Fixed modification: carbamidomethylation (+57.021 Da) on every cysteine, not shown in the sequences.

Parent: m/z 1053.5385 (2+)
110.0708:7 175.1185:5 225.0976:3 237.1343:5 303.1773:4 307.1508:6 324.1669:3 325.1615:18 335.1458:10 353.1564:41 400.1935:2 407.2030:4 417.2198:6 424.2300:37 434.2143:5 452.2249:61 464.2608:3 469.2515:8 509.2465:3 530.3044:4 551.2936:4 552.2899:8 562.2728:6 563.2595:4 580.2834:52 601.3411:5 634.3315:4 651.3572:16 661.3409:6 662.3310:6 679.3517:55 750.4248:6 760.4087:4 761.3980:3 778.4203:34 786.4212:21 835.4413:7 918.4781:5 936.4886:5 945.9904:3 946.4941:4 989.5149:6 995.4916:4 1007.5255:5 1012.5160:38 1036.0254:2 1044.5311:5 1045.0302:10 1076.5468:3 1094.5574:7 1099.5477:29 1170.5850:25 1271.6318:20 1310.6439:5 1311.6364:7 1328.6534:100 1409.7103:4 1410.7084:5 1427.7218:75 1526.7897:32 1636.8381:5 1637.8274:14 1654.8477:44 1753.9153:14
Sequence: AGSHVQVVGTASPEGGAALNQR, secure
Error: +0.5 ppm | Share of listed intensity explained: 97% | Measured neutral mass: 2105.062 Da | Order not shown by the fragments: A1-G2, P13-E14, G15-A17
Ions assigned: {"y1": 175.1185, "y2": 303.1773, "y3": 417.2198, "y4": 530.3044, "y5": 601.3411, "y8": 786.4212, "y10": 1012.5160, "y11": 1099.5477, "y12": 1170.5850, "y13": 1271.6318, "y14": 1328.6534, "y15": 1427.7218, "y16": 1526.7897, "y17": 1654.8477, "y18": 1753.9153, "y19 2+": 945.9904, "y20 2+": 989.5149, "b4": 353.1564, "b5": 452.2249, "b6": 580.2834, "b7": 679.3517, "b8": 778.4203, "b9": 835.4413, "b10": 936.4886, "b11": 1007.5255, "b12": 1094.5574, "y3-NH3": 400.1935, "y10-NH3": 995.4916, "y14-H2O": 1310.6439, "y14-NH3": 1311.6364, "y15-H2O": 1409.7103, "y17-H2O": 1636.8381, "y17-NH3": 1637.8274, "b4-H2O": 335.1458, "b5-H2O": 434.2143, "b6-H2O": 562.2728, "b6-NH3": 563.2595, "b7-H2O": 661.3409, "b7-NH3": 662.3310, "b8-H2O": 760.4087, "b8-NH3": 761.3980, "b10-H2O": 918.4781, "b12-H2O": 1076.5468, "a4": 325.1615, "a5": 424.2300, "a6": 552.2899, "a7": 651.3572, "a8": 750.4248, "p-H2O 2+": 1044.5311, "p-NH3 2+": 1045.0302, "internal SH": 225.0976, "internal HV": 237.1343, "internal SHV": 324.1669, "internal HVQV": 464.2608, "immonium H": 110.0708, "y19 2+ isotope": 946.4941, "y15-H2O isotope": 1410.7084}

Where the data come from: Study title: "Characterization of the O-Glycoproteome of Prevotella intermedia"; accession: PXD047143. The sample was sourced from Prevotella intermedia ATCC 25611 = DSM 20706. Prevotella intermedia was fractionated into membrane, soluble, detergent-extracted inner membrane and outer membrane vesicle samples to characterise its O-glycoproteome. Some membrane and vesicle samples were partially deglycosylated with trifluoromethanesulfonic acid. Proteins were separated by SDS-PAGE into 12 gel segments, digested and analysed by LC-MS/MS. Recorded for this sample: strain: ATCC 25611. The digest was prepared with trypsin. The instrument was Orbitrap Fusion Lumos.